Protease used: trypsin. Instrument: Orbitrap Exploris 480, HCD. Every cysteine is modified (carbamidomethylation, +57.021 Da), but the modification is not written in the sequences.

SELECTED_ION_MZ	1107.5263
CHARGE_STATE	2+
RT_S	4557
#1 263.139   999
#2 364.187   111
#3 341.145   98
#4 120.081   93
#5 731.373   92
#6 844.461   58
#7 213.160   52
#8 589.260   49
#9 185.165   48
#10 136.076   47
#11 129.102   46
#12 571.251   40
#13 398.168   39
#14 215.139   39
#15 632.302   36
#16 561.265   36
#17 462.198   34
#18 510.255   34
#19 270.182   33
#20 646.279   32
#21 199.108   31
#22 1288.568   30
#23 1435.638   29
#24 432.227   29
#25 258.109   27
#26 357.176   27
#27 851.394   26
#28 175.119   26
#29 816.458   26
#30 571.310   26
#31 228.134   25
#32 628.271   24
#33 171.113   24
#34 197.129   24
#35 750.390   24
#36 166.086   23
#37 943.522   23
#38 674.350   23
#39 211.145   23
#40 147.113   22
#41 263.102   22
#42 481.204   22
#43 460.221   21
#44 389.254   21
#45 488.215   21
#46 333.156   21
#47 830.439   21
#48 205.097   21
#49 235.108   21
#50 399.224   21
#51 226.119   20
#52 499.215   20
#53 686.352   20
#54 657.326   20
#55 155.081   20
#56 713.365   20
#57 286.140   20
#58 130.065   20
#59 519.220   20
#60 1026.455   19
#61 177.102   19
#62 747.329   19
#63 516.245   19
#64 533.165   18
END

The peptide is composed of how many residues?
It contains 21 residues.

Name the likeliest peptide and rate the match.
IVGFQEGIVDM[Oxidation]TGPGADFTPF
Match probability: 0.99

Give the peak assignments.
263.139  y2+
364.187  y3+
341.145  int(PGAD)
120.081  immonium F
731.373  b7+
844.461  b8+
213.160  b2+
589.260  int(PGADFT)
185.165  a2+
462.198  int(GFQE)
270.182  b3+
199.108  int(TP)
432.227  int(VGFQ)
258.109  int(QE)
851.394  y8+
816.458  a8+
171.113  int(GI)
166.086  y1+
943.522  b9+
674.350  b6+
263.102  int(DF)
488.215  int(PGADF)
333.156  int(GFQ)
205.097  int(GF)
235.108  int(DF-CO)
399.224  int(EGIV)
226.119  int(PGA)
657.326  b6-NH3+
155.081  int(GP)
713.365  b7-H2O+
177.102  int(GF-CO)

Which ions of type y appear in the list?
y1, y2, y3 and y8.

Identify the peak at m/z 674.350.
m/z 674.350, ion b6+, the first 6 residues (IVGFQE), charge 1+.

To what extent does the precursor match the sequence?
Referenced to the computed m/z of 1107.5248, the error is +1.3 ppm.

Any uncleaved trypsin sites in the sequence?
Zero missed sites.